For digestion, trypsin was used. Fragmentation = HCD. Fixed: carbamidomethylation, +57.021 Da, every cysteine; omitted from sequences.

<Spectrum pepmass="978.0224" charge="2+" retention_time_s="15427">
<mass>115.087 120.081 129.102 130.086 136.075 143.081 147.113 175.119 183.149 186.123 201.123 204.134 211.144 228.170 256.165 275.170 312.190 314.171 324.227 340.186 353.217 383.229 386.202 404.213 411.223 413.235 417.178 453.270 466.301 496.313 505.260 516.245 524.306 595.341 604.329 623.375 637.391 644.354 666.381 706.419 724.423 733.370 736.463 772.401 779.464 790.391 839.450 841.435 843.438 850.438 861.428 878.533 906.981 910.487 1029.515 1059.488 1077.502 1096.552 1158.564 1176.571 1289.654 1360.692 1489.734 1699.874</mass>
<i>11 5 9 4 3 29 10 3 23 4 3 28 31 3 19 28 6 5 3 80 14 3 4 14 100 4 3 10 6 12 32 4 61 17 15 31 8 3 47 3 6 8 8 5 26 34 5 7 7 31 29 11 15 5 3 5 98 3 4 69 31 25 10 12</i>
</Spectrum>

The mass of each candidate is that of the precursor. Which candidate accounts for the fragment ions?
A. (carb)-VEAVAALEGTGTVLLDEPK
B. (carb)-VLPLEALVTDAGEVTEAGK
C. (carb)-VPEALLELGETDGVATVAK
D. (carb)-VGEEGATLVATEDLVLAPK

It is B, (carb)-VLPLEALVTDAGEVTEAGK.

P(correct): 99%
Explained peaks: 147.113 [y1 +K]; 204.134 [y2 +G]; 275.170 [y3 +A]; 404.213 [y4 +E]; 505.260 [y5 +T]; 604.329 [y6 +V]; 733.370 [y7 +E]; 790.391 [y8 +G]; 861.428 [y9 +A]; 1077.502 [y11 +TD]; 1176.571 [y12 +V]; 1289.654 [y13 +L]; 1360.692 [y14 +A]; 1489.734 [y15 +E]; 1699.874 [y17 +PL]; 850.438 [y17^2]; 906.981 [y18^2 +L]; 143.081 [b1 +(carb)-V]; 256.165 [b2 +L]; 353.217 [b3 +P]; 466.301 [b4 +L]; 595.341 [b5 +E]; 666.381 [b6 +A]; 779.464 [b7 +L]; 878.533 [b8 +V]; 129.102 [y1-H2O]; 130.086 [y1-NH3]; 186.123 [y2-H2O]; 386.202 [y4-H2O]; 1059.488 [y11-H2O]; 1158.564 [y12-H2O]; 841.435 [y17-H2O^2]; 115.087 [a1]; 228.170 [a2]; 183.149 [internal LP-CO]; 201.123 [internal VT]; 211.144 [internal LP]; 314.171 [internal LEA]; 324.227 [internal LPL]; 340.186 [internal PLE]; 411.223 [internal PLEA]; 453.270 [internal LPLE]; 524.306 [internal PLEAL]; 623.375 [internal PLEALV]